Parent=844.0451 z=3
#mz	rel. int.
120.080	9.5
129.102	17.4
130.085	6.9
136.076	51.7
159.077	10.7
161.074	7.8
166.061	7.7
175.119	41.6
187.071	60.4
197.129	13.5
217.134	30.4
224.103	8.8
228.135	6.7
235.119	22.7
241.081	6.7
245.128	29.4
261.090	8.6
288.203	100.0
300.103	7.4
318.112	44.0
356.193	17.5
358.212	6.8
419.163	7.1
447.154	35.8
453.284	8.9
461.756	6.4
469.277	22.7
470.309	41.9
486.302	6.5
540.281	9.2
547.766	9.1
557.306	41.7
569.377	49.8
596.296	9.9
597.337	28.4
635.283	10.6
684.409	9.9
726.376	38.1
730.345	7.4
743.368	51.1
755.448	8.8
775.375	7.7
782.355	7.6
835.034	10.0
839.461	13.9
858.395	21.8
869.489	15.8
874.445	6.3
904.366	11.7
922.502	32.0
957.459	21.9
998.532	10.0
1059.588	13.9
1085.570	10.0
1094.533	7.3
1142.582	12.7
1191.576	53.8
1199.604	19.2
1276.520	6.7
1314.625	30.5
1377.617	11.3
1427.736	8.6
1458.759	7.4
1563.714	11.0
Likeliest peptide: not identified
Precursor neutral mass: 2529.113 Da

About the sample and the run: Sample species: Mus musculus. RIPA lysates, acetone precipitation, reduction/alkylation, light/heavy formaldehyde dimethylation, 1:1 mixing, trypsin digestion, polyglycerol-aldehyde negative selection of N-terminal peptides (TAILS), SDB-RPS desalting, fractionation, LC-MS/MS on LTQ-Orbitrap. Sample details: strain: C57BL/6; material: primary cortical neurons (embryonic, 7 days in vitro); medium: neurobasal medium with B27; extract: N-terminal peptide enrichment (TAILS); fraction: fraction 1. Proteins were digested with trypsin. Instrument: LTQ Orbitrap, HCD.